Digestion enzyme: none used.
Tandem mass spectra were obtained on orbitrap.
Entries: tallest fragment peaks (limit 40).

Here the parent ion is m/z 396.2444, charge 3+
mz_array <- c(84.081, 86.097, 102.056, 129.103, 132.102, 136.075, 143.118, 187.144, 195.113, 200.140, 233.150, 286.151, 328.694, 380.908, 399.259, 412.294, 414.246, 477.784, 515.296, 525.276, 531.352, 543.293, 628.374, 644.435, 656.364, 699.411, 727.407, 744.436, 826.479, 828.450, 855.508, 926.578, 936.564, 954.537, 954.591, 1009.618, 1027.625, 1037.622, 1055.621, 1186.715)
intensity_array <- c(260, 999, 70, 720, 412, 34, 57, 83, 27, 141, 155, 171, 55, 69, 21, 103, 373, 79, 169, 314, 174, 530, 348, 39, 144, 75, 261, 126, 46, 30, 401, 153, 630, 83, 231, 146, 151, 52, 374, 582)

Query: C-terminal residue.
Leucine or isoleucine, L/I.

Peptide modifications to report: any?
No.

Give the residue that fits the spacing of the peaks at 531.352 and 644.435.
Delta = 113.083; match: leucine or isoleucine (L/I) (residue mass 113.084).

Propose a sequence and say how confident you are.
REKELAKVTI
How sure: 0.99

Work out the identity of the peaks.
y1 132.102, y2 233.150, y5 531.352, y6 644.435, b2 286.151, b3 414.246, b4 543.293, b5(2+) 328.694, b6 727.407, b7 855.508, b8(2+) 477.784, b9 1055.621, b4-H2O 525.276, b8-H2O 936.564, b9-H2O 1037.622, a4 515.296, a6 699.411, a9 1027.625, prec 1186.715, int AK 200.140, int LAKV 412.294, imm(K-NH3) 84.081, imm(L/I) 86.097, imm(E) 102.056

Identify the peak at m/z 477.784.
Ion: b8(2+). m/z: 477.784. Corresponds to the first 8 residues (REKELAKV), charge 2+.

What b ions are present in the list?
b2, b3, b4, b5, b6, b7, b8 and b9.

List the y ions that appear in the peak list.
y1, y2, y5 and y6.

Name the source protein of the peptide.
Huntingtin-interacting protein K (HYPK, Q9NX55), residues 73 to 82.